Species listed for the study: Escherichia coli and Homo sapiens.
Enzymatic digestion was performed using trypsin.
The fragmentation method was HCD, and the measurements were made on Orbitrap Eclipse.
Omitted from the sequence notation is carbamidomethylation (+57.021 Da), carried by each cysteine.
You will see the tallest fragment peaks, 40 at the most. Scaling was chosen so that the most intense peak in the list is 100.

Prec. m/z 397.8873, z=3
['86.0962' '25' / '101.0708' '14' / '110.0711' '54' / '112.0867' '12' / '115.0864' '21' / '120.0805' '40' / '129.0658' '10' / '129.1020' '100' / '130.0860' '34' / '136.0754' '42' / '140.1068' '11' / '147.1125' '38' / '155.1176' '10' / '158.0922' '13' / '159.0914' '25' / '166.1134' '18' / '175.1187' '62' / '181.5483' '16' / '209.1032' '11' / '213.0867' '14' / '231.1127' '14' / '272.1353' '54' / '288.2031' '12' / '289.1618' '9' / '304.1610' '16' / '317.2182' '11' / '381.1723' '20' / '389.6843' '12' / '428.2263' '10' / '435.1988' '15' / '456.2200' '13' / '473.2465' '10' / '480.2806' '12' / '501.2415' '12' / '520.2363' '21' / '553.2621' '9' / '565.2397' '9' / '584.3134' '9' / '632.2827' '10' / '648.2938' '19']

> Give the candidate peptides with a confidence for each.
RDPSKQYGLK (0.99)

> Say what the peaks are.
86.0962 [Imm-L/I], 101.0708 [Imm-Q], 112.0867 [Imm-R-NH3], 129.1020 [y1-H2O], 130.0860 [y1-NH3], 136.0754 [Imm-Y], 147.1125 [y1], 272.1353 [b2], 317.2182 [y3], 428.2263 [a4], 456.2200 [b4], 480.2806 [y4], 584.3134 [b5]